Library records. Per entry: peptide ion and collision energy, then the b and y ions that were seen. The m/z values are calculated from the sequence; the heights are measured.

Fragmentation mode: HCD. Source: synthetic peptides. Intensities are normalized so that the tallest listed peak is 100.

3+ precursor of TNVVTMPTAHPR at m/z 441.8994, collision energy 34
175.119 / 15 "y1"
205.119 / 2 "y3++"
216.098 / 53 "b2"
240.638 / 1 "y4++"
272.172 / 17 "y2"
291.161 / 3 "y5++"
315.166 / 8 "b3"
339.688 / 39 "y6++"
405.208 / 4 "y7++"
409.231 / 8 "y3"
414.235 / 1 "b4"
480.268 / 17 "y4"
505.266 / 1 "y9++"
515.282 / 1 "b5"
581.315 / 24 "y5"
678.368 / 100 "y6"
809.409 / 12 "y7"
910.456 / 19 "y8"
1009.525 / 2 "y9"

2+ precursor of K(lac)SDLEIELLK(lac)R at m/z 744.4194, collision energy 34
175.119 / 100 "y1"
288.155 / 9 "b2"
375.235 / 30 "y2"
403.182 / 24 "b3"
488.319 / 9 "y3"
601.403 / 13 "y4"
730.446 / 14 "y5"
843.530 / 14 "y6"
972.572 / 11 "y7"
1200.683 / 6 "y9"

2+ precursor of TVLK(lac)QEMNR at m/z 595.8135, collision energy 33
175.119 / 70 "y1"
201.123 / 100 "b2"
289.162 / 17 "y2"
314.207 / 42 "b3"
420.202 / 14 "y3"
439.213 / 8 "y6++"
549.245 / 29 "y4"
677.304 / 68 "y5"
877.420 / 39 "y6"
990.504 / 49 "y7"

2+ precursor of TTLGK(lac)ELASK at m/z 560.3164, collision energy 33
147.113 / 12 "y1"
203.103 / 30 "b2"
234.145 / 14 "y2"
305.182 / 18 "y3"
316.187 / 1 "b3"
374.216 / 2 "y6++"
402.727 / 1 "y7++"
408.229 / 1 "b7++"
418.266 / 14 "y4"
459.269 / 14 "y8++"
547.309 / 17 "y5"
702.367 / 1 "b6"
747.425 / 17 "y6"
804.446 / 100 "y7"
917.530 / 67 "y8"
1018.578 / 6 "y9"

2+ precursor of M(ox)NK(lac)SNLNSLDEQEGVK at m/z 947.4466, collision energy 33
147.113 / 22 "y1"
246.181 / 6 "y2"
262.086 / 38 "b2"
303.203 / 44 "y3"
432.245 / 41 "y4"
462.202 / 97 "b3"
549.234 / 14 "b4"
560.304 / 32 "y5"
663.277 / 10 "b5"
689.346 / 55 "y6"
776.361 / 17 "b6"
804.373 / 60 "y7"
917.457 / 28 "y8"
1004.490 / 75 "y9"
1118.532 / 100 "y10"
1231.616 / 45 "y11"
1345.659 / 42 "y12"
1432.691 / 98 "y13"
1632.807 / 14 "y14"

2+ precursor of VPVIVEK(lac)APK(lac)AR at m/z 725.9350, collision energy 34
175.119 / 33 "y1"
197.128 / 73 "b2"
246.156 / 3 "y2"
296.197 / 40 "b3"
407.743 / 1 "y6++"
409.281 / 28 "b4"
446.272 / 2 "y3"
472.264 / 1 "y7++"
508.349 / 4 "b5"
543.325 / 39 "y4"
614.362 / 36 "y5"
637.392 / 4 "b6"
676.401 / 6 "y11++"
814.478 / 42 "y6"
837.508 / 2 "b7"
943.521 / 75 "y7"
1042.589 / 100 "y8"
1155.673 / 73 "y9"
1254.742 / 35 "y10"
1351.794 / 6 "y11"